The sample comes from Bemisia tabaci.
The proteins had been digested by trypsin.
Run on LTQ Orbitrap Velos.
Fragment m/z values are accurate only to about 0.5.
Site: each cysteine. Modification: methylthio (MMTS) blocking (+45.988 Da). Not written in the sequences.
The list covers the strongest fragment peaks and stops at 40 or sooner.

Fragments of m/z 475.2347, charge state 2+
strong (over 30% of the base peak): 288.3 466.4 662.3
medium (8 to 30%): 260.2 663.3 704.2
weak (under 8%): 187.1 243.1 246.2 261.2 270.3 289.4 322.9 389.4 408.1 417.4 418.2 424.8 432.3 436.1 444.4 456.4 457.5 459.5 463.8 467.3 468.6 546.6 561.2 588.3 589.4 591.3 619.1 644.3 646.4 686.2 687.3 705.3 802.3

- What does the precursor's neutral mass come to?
  Neutral mass = 2 × (m/z − 1.00728) = 948.455 Da.

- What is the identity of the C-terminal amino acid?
  K (lysine).

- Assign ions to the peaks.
  y2+ +VK at 246.2, y4+ +AD at 432.3, y6+ +TE at 662.3, b2+ +TW at 288.3, b6+ at 704.2, b6-H2O+ at 686.2, a2+ at 260.2, prec-H2O++ at 466.4, y6+ 13C at 663.3, b6-H2O+ 13C at 687.3, b6+ 13C at 705.3

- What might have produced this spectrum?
  TWTEADVK, 99%

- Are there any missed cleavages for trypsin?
  No.

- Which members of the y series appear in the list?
  y2, y4 and y6.

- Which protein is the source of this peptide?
  Carboxylic ester hydrolase (BEMITA_LOCUS12738, A0A9P0ALL6), residues 469 to 476 (shared; other genes: 1).

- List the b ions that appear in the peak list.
  b2 and b6.